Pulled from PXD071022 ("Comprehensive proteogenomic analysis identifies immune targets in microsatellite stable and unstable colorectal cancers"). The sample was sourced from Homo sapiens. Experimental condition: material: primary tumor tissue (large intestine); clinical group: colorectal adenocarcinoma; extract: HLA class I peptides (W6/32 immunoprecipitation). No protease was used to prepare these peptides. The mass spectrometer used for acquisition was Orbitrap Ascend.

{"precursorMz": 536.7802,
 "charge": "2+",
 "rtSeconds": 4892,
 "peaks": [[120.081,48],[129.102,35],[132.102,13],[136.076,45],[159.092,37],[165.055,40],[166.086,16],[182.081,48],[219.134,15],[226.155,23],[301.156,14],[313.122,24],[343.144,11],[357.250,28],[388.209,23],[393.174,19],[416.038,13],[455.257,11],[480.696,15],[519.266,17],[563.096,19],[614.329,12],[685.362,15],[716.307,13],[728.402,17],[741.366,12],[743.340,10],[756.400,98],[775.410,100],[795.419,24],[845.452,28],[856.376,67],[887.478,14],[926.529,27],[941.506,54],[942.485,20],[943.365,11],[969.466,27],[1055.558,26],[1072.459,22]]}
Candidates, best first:
1. MPNMLEPKI	90%
Molecular formula: C47H81N11O13S2 | Theoretical neutral mass: 1071.5457 Da | Precursor error: +0.2 ppm | Matched intensity: 11% | Cleavages seen: 4 of 8 | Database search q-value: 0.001 | Protein: Actin-binding LIM protein 1 (ABLIM1, O14639)
Fragment matches: y1 = 132.102, b3 = 343.144, y3 = 357.250, b6 = 716.307, y8 = 941.506